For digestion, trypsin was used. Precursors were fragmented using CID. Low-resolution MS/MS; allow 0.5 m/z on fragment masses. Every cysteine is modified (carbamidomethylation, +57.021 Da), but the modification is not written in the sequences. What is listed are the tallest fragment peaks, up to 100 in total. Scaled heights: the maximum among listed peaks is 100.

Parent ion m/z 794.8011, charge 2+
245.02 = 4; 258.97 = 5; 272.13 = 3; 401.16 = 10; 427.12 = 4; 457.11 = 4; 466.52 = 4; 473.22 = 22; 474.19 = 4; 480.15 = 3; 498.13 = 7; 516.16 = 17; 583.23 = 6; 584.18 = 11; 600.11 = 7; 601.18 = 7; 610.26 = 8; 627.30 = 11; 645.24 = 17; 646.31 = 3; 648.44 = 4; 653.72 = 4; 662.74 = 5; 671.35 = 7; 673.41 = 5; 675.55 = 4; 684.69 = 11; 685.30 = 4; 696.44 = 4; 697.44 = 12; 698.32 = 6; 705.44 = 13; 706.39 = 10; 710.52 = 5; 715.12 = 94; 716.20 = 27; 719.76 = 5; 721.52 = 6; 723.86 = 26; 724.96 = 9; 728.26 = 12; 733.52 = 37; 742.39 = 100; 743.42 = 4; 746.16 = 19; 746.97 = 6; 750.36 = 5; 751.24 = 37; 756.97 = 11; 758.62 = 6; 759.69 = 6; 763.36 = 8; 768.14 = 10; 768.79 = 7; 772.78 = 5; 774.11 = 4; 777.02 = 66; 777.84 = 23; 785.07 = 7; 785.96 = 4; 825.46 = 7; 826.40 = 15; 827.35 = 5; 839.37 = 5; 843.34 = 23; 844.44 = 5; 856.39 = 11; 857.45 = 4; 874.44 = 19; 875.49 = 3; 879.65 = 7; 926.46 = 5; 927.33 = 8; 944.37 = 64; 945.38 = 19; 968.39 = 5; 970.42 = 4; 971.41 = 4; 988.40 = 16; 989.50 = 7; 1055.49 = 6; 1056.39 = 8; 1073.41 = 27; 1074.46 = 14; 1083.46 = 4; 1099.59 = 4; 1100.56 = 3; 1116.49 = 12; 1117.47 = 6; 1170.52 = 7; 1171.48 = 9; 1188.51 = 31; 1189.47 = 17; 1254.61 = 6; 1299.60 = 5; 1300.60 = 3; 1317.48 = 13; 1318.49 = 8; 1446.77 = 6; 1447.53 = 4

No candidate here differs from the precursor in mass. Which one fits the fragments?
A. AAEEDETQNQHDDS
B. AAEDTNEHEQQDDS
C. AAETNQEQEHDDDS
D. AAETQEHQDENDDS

The answer is A.

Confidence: 0.99
Fragment matches:
m/z 272.13: b3
m/z 401.16: b4
m/z 473.22: y4
m/z 474.19: y4 13C
m/z 498.13: b5-H2O
m/z 516.16: b5
m/z 583.23: y5-H2O
m/z 584.18: y5-NH3
m/z 601.18: y5
m/z 627.30: b6-H2O or b11++
m/z 645.24: b6
m/z 646.31: b6 13C
m/z 715.12: y6
m/z 716.20: y6 13C
m/z 723.86: y12++
m/z 728.26: b7-H2O
m/z 733.52: b13-H2O++
m/z 742.39: b13++
m/z 746.16: b7
m/z 746.97: b7 13C
m/z 826.40: y7-NH3
m/z 827.35: y7-NH3 13C
m/z 843.34: y7
m/z 844.44: y7 13C
m/z 856.39: b8-H2O
m/z 874.44: b8
m/z 875.49: b8 13C
m/z 927.33: y8-NH3
m/z 944.37: y8
m/z 945.38: y8 13C
m/z 970.42: b9-H2O
m/z 971.41: b9-NH3
m/z 988.40: b9
m/z 989.50: b9 13C
m/z 1055.49: y9-H2O
m/z 1056.39: y9-NH3
m/z 1073.41: y9
m/z 1074.46: y9 13C
m/z 1116.49: b10
m/z 1117.47: b10 13C
m/z 1170.52: y10-H2O
m/z 1171.48: y10-NH3
m/z 1188.51: y10
m/z 1189.47: y10 13C
m/z 1317.48: y11
m/z 1318.49: y11 13C